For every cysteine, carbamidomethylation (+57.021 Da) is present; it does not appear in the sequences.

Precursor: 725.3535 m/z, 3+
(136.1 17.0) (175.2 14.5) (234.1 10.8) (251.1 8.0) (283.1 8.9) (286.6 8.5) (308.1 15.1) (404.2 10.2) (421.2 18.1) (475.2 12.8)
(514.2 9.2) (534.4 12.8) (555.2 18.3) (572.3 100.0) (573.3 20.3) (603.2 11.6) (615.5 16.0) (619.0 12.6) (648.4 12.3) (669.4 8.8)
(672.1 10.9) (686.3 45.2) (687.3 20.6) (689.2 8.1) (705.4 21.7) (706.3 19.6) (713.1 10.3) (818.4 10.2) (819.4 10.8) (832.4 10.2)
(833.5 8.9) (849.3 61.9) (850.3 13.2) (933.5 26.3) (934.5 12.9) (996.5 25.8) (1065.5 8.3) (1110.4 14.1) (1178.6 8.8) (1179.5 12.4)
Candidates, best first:
- LHGILNGIDMNFYNPANDR	near certain, 99%
Modifications: none; Formula: C95H144N28O29S; Calculated mass: 2173.0375 Da; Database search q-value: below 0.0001; Protein's organism: Trichodesmium erythraeum
Assigned peaks:
(136.1 17.0) [imm Y] (175.2 14.5) [y1] (234.1 10.8) [?] (251.1 8.0) [b2] (283.1 8.9) [?] (286.6 8.5) [y5++] (308.1 15.1) [b3] (404.2 10.2) [y3] (421.2 18.1) [b4] (475.2 12.8) [y4]
(514.2 9.2) [?] (534.4 12.8) [b5] (555.2 18.3) [y5-NH3] (572.3 100.0) [y5] (573.3 20.3) [y5 isotope] (603.2 11.6) [?] (615.5 16.0) [?] (619.0 12.6) [?] (648.4 12.3) [b6] (669.4 8.8) [?]
(672.1 10.9) [?] (686.3 45.2) [y6] (687.3 20.6) [y6 isotope] (689.2 8.1) [?] (705.4 21.7) [b7] (706.3 19.6) [?] (713.1 10.3) [?] (818.4 10.2) [b8] (819.4 10.8) [?] (832.4 10.2) [y7-NH3]
(833.5 8.9) [?] (849.3 61.9) [y7] (850.3 13.2) [?] (933.5 26.3) [b9] (934.5 12.9) [b9 isotope] (996.5 25.8) [y8] (1065.5 8.3) [?] (1110.4 14.1) [y9] (1178.6 8.8) [b11] (1179.5 12.4) [?]

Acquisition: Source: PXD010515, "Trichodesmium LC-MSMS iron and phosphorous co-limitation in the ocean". Sample organism: Trichodesmium erythraeum IMS101. Sample details: strain: IMS101. Protein cleavage by trypsin. Spectra were acquired on Orbitrap Fusion. Expect fragment mass errors of up to 0.5 m/z.